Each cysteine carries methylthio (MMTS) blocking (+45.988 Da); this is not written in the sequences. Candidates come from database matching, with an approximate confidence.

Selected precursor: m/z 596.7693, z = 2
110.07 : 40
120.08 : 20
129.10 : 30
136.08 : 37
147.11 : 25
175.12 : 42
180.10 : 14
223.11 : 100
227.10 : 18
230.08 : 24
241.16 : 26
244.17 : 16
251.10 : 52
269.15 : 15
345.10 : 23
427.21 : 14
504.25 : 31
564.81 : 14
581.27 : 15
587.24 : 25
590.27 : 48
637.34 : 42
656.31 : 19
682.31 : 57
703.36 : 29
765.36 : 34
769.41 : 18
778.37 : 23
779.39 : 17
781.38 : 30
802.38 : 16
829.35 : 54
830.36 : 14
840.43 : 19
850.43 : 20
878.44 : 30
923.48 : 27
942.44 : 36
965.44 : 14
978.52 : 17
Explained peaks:
y1	175.12
y4	581.27
y5	682.31
y6	829.35
y7	942.44
b2	251.10
y7-CH4SO	878.44
a2	223.11
imm. Y	136.08
Ranked matches:
  SYLM(ox)TNYER [almost certain]
Modified residues: oxidation on M4 | Error: +0.9 ppm | Intensity explained: 37% | Backbone bonds with an ion: 5 of 8 | Organism: Rattus norvegicus | Neutral mass: 1191.524 Da | Residues the ladder does not order: S1-Y2, N6-E8

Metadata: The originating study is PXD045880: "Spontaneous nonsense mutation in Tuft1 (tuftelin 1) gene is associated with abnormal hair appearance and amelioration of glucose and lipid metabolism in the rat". Species of origin: Rattus norvegicus. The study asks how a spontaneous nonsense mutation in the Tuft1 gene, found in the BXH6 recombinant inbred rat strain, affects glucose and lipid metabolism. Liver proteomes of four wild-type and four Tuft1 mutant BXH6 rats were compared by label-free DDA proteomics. The sample: strain: BXH6 recombinant inbred; material: liver; genotype: Tuft1 nonsense mutant. The peptides result from digestion with trypsin. Fragment spectra were generated by HCD and measured on Orbitrap Exploris 480.